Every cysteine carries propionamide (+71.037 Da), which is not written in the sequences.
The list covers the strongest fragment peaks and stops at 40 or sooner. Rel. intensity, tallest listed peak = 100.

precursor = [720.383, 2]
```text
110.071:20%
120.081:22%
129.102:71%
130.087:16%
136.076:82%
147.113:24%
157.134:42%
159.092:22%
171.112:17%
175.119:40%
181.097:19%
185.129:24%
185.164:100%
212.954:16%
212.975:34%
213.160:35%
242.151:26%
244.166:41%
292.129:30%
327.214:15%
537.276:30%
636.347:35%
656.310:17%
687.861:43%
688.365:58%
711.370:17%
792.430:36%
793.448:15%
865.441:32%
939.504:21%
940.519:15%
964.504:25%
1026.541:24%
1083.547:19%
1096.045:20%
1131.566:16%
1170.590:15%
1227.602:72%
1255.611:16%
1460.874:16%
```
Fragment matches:
y1: 175.119
y4: 537.276
y5: 636.347
y7: 792.430
y8: 939.504
y9: 1026.541
y10: 1083.547
y11: 1170.590
y12: 1227.602
b2: 213.160
a2: 185.164
int IG: 171.112
int YQ: 292.129
F immonium: 120.081
Y immonium: 136.076
Putative peptide: VIGSGSFGVVYQAR
ID confidence: very strong, 99%
Mods: none | Chemical formula: C65H102N18O19 | Intensity explained: 47% | Bonds covered: 9 of 13 | Protein's organism: Bos taurus | Residues whose order the peaks leave open: V1-I2, G8-V9, Y11-A13

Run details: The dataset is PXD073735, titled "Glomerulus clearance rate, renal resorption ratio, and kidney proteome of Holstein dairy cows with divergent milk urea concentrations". Source organism: Bos taurus. Sample conditions: strain: German Holstein; material: kidney cortex and medulla; medium: total mixed ration, 15% crude protein. Enzyme used for proteolysis: trypsin. For these measurements the instrument was Q Exactive HF.